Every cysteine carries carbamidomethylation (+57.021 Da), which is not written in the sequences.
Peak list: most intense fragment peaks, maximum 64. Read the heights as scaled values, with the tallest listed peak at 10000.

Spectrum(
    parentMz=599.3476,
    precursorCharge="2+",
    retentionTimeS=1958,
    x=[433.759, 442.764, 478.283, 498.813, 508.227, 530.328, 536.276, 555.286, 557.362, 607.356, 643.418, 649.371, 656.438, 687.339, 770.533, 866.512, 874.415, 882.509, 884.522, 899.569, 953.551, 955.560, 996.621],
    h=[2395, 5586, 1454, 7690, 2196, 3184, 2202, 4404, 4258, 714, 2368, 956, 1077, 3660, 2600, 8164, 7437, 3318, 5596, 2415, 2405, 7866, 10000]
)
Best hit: LEAP(ox)QLAQIAK 40%; else something else 60%
Measured neutral mass: 1196.681 Da
Interpreted peaks: y8++ at 442.76, y9++ at 478.28, y5+ at 530.33, b5+ at 555.29, y6+ at 643.42, y8+ at 884.52, y9+ at 955.56

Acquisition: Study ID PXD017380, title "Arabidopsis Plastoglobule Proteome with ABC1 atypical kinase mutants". Species of origin: Arabidopsis thaliana. Sample details: strain: Col-0; time: 2.5 weeks growth; medium: soil, 16 hour photoperiod. The protease here was trypsin. Run on Q Exactive.